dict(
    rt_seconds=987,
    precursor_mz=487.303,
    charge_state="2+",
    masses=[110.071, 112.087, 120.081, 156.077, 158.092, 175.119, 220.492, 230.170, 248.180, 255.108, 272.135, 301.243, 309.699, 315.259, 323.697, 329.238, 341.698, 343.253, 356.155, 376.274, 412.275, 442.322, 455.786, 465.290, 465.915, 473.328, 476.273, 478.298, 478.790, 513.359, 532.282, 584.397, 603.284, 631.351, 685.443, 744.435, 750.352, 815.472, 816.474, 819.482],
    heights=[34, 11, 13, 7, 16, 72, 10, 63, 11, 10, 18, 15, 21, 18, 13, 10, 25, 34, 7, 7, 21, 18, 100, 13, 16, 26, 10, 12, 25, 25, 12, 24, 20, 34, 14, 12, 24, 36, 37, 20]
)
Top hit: (+229.16)-LVAATNR, 0.50 / (+229.16)-IVAATNR, 0.50
Neutral mass: 972.591 Da
Assigned peaks for the leading candidate: 175.119 -> y1, 230.170 -> whole tag, 631.351 -> y6, 343.253 -> b1, 513.359 -> b3, 478.790 -> prec-NH3^2+, 584.397 -> b4, 442.322 -> b2, 272.135 -> y2-NH3, 315.259 -> a1, 158.092 -> y1-NH3, 685.443 -> b5, 532.282 -> y5, 478.298 -> prec-H2O^2+, 112.087 -> immonium R-NH3

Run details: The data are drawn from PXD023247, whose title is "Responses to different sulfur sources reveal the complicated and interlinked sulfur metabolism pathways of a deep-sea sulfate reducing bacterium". Origin (species): Oceanidesulfovibrio marinus. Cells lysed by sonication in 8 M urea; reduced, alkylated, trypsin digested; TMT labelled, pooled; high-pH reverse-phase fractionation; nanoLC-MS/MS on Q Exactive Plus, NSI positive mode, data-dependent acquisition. Sample conditions: run type: fraction series; strain: CS1; material: cells. Peptides were produced with trypsin as the protease. MS/MS on Q Exactive Plus, fragmentation by HCD.